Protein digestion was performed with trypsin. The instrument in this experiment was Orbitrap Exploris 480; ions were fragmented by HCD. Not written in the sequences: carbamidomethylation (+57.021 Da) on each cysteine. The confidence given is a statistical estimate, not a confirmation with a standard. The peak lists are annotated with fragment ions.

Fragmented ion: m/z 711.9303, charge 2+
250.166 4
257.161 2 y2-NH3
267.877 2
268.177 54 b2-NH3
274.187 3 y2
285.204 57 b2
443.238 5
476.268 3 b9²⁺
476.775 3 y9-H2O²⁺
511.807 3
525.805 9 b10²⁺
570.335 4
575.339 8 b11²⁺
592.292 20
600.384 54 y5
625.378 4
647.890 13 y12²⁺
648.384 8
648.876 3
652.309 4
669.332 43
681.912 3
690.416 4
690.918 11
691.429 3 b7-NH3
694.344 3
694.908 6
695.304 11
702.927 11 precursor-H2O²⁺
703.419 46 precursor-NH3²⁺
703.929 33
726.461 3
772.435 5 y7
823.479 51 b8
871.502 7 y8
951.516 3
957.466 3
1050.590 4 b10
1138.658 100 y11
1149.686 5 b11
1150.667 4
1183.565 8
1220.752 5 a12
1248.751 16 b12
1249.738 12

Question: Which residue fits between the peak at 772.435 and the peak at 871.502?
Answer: The observed gap, 99.067, agrees with the residue mass of valine (V), 99.068.

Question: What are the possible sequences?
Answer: KRPAVVGDQVVVR 99%

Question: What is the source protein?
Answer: Dihydrolipoamide acetyltransferase component of pyruvate dehydrogenase complex (MXAN_4217, Q1D4N1), residues 363 to 375.

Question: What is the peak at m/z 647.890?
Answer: The ion y12²⁺ accounts for m/z 647.890: the last 12 residues (RPAVVGDQVVVR), charge 2+.